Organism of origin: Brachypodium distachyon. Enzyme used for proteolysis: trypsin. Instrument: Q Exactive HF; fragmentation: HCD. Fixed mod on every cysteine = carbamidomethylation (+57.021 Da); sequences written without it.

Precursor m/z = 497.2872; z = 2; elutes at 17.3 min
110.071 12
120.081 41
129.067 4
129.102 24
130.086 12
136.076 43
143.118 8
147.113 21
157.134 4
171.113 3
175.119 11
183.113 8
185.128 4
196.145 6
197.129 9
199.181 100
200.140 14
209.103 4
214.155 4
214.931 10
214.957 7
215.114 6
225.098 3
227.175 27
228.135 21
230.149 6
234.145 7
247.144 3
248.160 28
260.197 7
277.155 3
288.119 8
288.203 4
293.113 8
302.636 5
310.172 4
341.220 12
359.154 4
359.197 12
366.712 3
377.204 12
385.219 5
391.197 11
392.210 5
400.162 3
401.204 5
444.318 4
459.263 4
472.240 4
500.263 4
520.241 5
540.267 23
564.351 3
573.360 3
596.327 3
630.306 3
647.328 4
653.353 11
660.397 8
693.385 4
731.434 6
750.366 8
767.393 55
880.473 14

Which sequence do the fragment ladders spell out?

With a charge of 2+, the precursor at m/z 497.2872 amounts to 992.560 Da as a neutral molecule.

Reading from the C-terminal end, the y series starts at water plus a proton (19.018):
y1 147.113: +128.095 = K
y2 248.160: +101.047 = T
y3 377.204: +129.044 = E
y4 540.267: +163.063 = Y
y5 653.353: +113.086 = L/I
y6 767.393: +114.040 = N
y7 880.473: +113.080 = L/I
Difference between MH+ and the last y ion: 113.09 = L/I

b ladder, starting at 1.007 for a proton, read from the N-terminus:
b2 227.175: +226.168 = a mass that would fit L/I + L/I
b3 341.220: +114.045 = N

The assignment is LLNLYETK, and calculation gives its mass as 992.554 Da. Telling L from I takes more than these masses.

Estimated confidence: 99%
Ions assigned: 129.102 is y(1)-H2O | 130.086 is y(1)-NH3 | 136.076 is immonium Y | 147.113 is y(1) | 199.181 is a(2) | 200.140 is int. LN-CO | 227.175 is b(2) | 228.135 is int. LN | 230.149 is y(2)-H2O | 248.160 is y(2) | 277.155 is int. LY | 293.113 is int. YE | 341.220 is b(3) | 359.197 is y(3)-H2O | 377.204 is y(3) | 391.197 is int. NLY | 520.241 is int. NLYE | 540.267 is y(4) | 653.353 is y(5) | 750.366 is y(6)-NH3 | 767.393 is y(6) | 880.473 is y(7)
Likely co-fragmented peptide: KYHAFLASEAIIK (3+, m/z 497.62): 260.197 is y(2) | 444.318 is y(4) | 500.263 is b(4) | 573.360 is y(5) | 647.328 is b(5) | 660.397 is y(6) | 731.434 is y(7)